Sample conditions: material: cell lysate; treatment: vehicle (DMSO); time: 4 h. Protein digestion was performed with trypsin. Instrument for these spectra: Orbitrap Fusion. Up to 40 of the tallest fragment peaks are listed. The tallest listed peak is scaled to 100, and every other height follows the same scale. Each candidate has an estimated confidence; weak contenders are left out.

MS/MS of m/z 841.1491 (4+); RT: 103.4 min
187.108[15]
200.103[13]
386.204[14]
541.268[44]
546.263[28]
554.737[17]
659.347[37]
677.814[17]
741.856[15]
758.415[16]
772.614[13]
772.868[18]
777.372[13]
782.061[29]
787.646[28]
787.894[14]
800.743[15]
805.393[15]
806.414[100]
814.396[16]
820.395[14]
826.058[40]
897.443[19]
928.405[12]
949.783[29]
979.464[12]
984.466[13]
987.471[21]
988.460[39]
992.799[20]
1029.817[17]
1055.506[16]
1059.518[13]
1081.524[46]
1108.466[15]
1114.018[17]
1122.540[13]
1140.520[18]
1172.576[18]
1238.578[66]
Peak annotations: 897.443 y8, 984.466 y9, 1081.524 y10, 541.268 y10²⁺, 677.814 y13²⁺, 1140.520 y21²⁺, 1238.578 y23²⁺, 826.058 y23³⁺, 949.783 y27³⁺, 992.799 y28³⁺, 187.108 b2, 386.204 b4
Match: VSAQEGNSLPVSAFKDYVDGS[Formyl]TPSGSSAYEKR (outside chance); else VSAQEGNSLPVSAFKDYVDGST[Formyl]PSGSSAYEKR (outside chance)
The peaks do not settle the modification site.
Precursor neutral mass: 3360.567 Da